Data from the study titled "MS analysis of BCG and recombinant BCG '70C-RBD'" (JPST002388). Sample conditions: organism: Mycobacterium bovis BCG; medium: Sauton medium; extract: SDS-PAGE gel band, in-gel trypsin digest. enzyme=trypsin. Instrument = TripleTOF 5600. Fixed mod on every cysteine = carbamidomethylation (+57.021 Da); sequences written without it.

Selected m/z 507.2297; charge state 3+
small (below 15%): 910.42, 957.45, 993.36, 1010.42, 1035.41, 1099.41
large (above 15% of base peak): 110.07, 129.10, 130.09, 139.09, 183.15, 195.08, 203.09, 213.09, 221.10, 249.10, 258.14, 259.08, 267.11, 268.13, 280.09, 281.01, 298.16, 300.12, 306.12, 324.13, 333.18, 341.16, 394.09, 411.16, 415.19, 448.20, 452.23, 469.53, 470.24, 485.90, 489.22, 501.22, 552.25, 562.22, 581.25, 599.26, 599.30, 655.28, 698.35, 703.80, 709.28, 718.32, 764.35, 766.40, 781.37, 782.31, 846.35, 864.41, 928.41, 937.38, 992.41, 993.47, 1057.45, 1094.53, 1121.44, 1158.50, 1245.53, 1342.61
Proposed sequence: LPSTEM(ox)M(ox)VEHGEK
Probability correct: 99%
Modified residues: oxidation on M6 and oxidation on M7; Elemental formula: C62H102N16O24S2; Theoretical neutral mass: 1518.6694 Da; Precursor mass error: -1.4 ppm; Explained intensity: 31%; Cleavages seen: 6 of 12; Precursor neutral mass: 1518.667 Da
Peaks accounted for: 703.80 is y_12++, 655.28 is y_11++, 1342.61 is y_12-CH4SO+, 470.24 is y_4+, 333.18 is y_3+, 698.35 is y_6+, 110.07 is H immonium, 130.09 is y_1-NH3+, 183.15 is a_2+, 415.19 is internal PSTE, 992.41 is y_8+, 324.13 is internal EHG, 452.23 is y_4-H2O+, 562.22 is internal PSTEM(ox)